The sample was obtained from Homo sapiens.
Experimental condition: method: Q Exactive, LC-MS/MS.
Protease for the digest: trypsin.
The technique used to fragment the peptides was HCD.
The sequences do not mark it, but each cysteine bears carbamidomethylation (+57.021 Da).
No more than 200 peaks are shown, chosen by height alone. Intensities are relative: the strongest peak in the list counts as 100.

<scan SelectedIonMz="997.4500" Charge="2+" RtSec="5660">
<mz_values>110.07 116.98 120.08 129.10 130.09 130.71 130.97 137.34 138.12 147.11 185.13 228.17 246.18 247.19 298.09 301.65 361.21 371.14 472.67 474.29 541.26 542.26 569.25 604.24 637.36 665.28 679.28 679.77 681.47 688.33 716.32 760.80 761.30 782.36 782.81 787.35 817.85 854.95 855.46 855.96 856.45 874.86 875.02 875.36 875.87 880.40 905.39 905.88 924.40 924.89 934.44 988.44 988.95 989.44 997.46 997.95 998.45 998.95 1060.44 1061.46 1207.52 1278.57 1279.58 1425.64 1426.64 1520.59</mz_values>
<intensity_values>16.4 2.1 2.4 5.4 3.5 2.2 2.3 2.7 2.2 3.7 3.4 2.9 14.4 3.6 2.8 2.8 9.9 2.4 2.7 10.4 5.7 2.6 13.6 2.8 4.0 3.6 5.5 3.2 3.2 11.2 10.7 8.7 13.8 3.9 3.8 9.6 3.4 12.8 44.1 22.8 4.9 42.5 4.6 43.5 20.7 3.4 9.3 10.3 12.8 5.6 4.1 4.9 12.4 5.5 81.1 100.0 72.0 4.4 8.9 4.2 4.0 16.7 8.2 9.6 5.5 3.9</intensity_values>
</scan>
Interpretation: AISCHFASADCHYIDVK
Confidence: very strong
PTMs: only the fixed ones | Chemical formula: C86H128N24O27S2 | Calculated monoisotopic mass: 1992.8822 Da | Cleavages seen: 10 of 16 | From protein: Phytanoyl-CoA dioxygenase, peroxisomal (PHYH, O14832) | Taxon: Homo sapiens | Order taken from the database: A1-I2, S3-H5, S8-D10, C11-H12
Annotation: 110.07 [immonium H], 120.08 [immonium F], 129.10 [y(1)-H2O], 130.09 [y(1)-NH3], 147.11 [y(1)], 185.13 [b(2)], 228.17 [y(2)-H2O], 246.18 [y(2)], 247.19 [y(2) iso1], 298.09 [internal CH], 361.21 [y(3)], 474.29 [y(4)], 541.26 [a(5)], 542.26 [a(5) iso1], 569.25 [b(5)], 637.36 [y(5)], 679.28 [b(12)(2+)], 688.33 [a(6)], 716.32 [b(6)], 760.80 [b(13)(2+)], 761.30 [b(13)(2+) iso1], 787.35 [b(7)], 874.86 [b(15)(2+)], 875.36 [b(15)(2+) iso1], 875.87 [b(15)(2+) iso2], 905.39 [y(15)(2+)], 905.88 [y(15)(2+) iso1], 924.40 [b(16)(2+)], 924.89 [b(16)(2+) iso1], 934.44 [y(7)], 988.44 [prec-H2O(2+)], 988.95 [prec-NH3(2+)], 989.44 [prec-NH3(2+) iso1], 1060.44 [b(10)], 1207.52 [y(10)], 1278.57 [y(11)], 1279.58 [y(11) iso1], 1425.64 [y(12)], 1426.64 [y(12) iso1], 1520.59 [b(13)]